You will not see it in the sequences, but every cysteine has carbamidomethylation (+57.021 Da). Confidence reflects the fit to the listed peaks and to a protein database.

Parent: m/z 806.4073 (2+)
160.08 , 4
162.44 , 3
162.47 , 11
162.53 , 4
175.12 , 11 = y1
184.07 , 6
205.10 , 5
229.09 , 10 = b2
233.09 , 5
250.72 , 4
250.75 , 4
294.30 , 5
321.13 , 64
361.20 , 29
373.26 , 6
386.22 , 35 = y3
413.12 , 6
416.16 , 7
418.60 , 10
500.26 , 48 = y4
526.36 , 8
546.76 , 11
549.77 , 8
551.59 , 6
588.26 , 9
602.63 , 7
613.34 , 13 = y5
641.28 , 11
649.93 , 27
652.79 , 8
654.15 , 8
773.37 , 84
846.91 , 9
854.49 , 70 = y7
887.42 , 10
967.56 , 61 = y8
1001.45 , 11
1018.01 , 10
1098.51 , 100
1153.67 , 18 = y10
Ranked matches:
* NNDDSVIQLLNPNR: confident
Precursor mass error: -0.7 ppm | Share of listed intensity explained: 35% | Cleavages seen: 8 of 13 | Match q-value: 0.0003

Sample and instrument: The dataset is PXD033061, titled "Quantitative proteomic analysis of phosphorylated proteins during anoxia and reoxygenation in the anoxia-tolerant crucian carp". The specimen is from Carassius carassius. Recorded for this sample: material: brain; extract: phosphopeptides (TiO2 enrichment). The enzyme used for digestion was trypsin. The spectra were recorded on Q Exactive.